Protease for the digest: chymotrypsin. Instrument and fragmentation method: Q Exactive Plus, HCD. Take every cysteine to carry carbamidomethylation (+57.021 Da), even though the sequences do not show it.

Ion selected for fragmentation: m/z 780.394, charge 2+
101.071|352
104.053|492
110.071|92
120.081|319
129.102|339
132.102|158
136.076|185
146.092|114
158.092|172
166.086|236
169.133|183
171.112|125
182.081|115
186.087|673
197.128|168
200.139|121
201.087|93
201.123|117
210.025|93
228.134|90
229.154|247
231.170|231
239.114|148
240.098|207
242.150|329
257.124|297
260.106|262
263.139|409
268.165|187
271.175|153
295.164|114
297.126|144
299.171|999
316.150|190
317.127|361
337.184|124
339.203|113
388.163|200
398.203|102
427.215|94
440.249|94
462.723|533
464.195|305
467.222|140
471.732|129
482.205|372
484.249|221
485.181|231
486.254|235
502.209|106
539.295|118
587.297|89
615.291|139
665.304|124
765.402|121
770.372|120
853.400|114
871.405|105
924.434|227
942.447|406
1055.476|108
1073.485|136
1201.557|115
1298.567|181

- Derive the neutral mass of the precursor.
  The m/z less the proton mass (1.00728), all multiplied by 2, is 1558.773 Da.

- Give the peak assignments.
  y(1) +L at 132.102 | y(2) +V at 231.170 | b(2) +PV at 197.128 | b(3) +A at 268.165 | b(4) +A at 339.203 | b(5) +T at 440.249 | b(8) +NSE at 770.372 | b(9) +T at 871.405 | b(10) +A at 942.447 | b(11) +M at 1073.485 | b(12) +Q at 1201.557 | b(9)-H2O at 853.400 | b(10)-H2O at 924.434 | b(11)-H2O at 1055.476 | a(2) at 169.133 | int VAA at 242.150 | int MQQ at 388.163 | imm Q at 101.071 | imm M at 104.053

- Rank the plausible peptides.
  PVAATNSETAMQQVL (90%)

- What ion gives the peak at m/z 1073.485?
  At m/z 1073.485 the ion is b(11), which denotes the first 11 residues (PVAATNSETAM), charge 1+.